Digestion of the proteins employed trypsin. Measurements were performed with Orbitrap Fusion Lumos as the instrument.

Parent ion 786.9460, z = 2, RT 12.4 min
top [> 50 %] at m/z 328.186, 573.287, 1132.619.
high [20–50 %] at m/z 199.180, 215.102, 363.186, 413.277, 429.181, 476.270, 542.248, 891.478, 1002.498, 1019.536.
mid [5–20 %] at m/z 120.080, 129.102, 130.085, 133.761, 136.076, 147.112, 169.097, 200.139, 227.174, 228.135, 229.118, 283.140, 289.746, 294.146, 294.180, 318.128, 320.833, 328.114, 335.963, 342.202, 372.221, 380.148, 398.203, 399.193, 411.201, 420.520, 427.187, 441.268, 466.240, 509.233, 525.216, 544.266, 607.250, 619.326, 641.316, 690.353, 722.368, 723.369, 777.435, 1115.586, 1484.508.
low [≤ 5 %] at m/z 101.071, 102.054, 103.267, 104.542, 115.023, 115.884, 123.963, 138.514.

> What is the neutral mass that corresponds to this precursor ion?
Using (m/z − 1.00728) × 2, the mass is 1571.877 Da.

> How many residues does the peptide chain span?
Length: 14 residues.

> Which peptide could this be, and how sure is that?
VDLILQNTTVISEK
Match confidence: 99%
Could also be: n/a

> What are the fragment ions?
101.07 [imm Q]; 102.05 [imm E]; 129.10 [y1-H2O]; 130.09 [y1-NH3]; 147.11 [y1]; 199.18 [int LI-CO]; 215.10 [b2]; 227.17 [int LI]; 229.12 [int DL]; 328.19 [b3]; 342.20 [int DLI]; 363.19 [y3]; 413.28 [a4]; 441.27 [b4]; 476.27 [y4]; 777.44 [y7]; 891.48 [y8]; 1002.50 [y9-NH3]; 1019.54 [y9]; 1115.59 [y10-NH3]; 1132.62 [y10]

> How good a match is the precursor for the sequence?
The computed m/z is 786.9458; the error is therefore +0.3 ppm.

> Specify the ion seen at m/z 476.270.
The peak at m/z 476.270 is assigned to y4, which represents the last 4 residues (ISEK), charge 1+.

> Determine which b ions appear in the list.
b2, b3 and b4.

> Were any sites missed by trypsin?
Zero missed sites.